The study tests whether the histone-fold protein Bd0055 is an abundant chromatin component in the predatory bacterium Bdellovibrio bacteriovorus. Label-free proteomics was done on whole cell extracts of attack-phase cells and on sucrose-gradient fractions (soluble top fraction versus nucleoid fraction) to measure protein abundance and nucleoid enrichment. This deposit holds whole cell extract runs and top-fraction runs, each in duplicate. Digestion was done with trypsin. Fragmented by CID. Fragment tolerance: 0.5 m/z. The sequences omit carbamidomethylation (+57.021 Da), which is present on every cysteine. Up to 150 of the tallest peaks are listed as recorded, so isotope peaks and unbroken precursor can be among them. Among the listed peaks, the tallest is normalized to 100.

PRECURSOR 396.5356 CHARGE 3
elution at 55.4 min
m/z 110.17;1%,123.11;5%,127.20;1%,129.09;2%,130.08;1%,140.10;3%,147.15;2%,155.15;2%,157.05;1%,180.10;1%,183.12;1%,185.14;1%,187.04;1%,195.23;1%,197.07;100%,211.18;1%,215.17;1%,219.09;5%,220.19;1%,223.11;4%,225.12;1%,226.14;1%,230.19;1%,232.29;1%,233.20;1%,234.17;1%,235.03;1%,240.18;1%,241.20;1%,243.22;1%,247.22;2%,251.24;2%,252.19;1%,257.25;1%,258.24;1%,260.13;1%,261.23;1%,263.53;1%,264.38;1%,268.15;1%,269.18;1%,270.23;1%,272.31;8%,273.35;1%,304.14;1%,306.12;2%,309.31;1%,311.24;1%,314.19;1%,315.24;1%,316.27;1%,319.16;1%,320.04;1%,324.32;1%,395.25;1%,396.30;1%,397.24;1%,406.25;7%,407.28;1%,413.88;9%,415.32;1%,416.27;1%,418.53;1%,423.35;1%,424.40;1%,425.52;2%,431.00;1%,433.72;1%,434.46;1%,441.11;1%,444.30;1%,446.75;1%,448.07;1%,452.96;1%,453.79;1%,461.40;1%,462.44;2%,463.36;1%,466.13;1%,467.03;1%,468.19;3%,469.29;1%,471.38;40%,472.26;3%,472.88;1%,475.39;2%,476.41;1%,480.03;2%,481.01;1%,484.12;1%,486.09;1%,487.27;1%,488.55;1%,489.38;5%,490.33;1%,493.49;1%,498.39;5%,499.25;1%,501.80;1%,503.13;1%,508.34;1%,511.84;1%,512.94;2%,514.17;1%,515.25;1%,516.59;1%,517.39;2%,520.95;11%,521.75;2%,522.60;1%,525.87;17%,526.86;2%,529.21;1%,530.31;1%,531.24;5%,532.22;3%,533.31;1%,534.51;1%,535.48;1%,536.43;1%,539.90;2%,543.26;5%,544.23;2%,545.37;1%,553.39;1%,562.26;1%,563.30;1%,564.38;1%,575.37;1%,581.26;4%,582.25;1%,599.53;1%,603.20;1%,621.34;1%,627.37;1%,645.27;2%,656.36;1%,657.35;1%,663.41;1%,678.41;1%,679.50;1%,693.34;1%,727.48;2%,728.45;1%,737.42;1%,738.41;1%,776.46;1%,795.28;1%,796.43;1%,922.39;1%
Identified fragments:
406.25	y3 +MQK
543.26	y4 +H
272.31	y4++
727.48	y6 +AL
413.88	y7++ +V
471.38	y8++ +D
520.95	y9++ +V
219.09	a2
407.28	y3 M+1
544.23	y4 M+1
728.45	y6 M+1
Ranking:
#1 M[Oxidation]VDVALHMQK	0.99
Mods: oxidation on M1
Elemental formula: C50H86N14O15S2
Monoisotopic mass: 1186.5839 Da
Precursor error: +0.9 ppm
Explained intensity: 26%
Cleavages seen: 6 of 9
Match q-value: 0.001
Protein match: Glyceraldehyde-3-phosphate dehydrogenase (B9G79_13380, A0A1Z3NAJ6)
Residues: 323-332
Organism: Bdellovibrio bacteriovorus
Observed mass: 1186.585 Da